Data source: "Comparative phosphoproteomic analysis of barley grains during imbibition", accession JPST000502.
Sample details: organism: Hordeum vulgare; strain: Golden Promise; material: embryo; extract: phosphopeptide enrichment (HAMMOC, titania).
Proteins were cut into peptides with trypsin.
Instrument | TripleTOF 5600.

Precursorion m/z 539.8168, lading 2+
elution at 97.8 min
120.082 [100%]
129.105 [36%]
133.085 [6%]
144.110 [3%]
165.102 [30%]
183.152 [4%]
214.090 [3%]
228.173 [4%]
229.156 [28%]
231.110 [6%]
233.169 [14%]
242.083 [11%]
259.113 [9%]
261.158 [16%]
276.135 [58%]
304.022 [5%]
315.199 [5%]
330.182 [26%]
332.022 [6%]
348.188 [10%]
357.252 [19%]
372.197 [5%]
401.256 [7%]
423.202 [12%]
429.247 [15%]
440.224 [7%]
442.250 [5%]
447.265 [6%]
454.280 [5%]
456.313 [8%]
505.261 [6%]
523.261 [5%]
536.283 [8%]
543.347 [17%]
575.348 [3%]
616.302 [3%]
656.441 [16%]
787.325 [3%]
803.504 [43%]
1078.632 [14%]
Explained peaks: 229.156 -> y2; 357.252 -> y3; 456.313 -> y4; 543.347 -> y5; 656.441 -> y6; 803.504 -> y7; 276.135 -> b2; 423.202 -> b3; 536.283 -> b4; 259.113 -> b2-NH3; 1078.632 -> p; 228.173 -> int(VK); 120.082 -> imm. F
Assignment: FQFLSVKPL
Certainty: confident, 99%
Lower-ranked matches: none
PTMs: none
Molecular formula: C54H83N11O12
Calculated mass: 1077.6223 Da
Precursor neutral mass: 1077.619 Da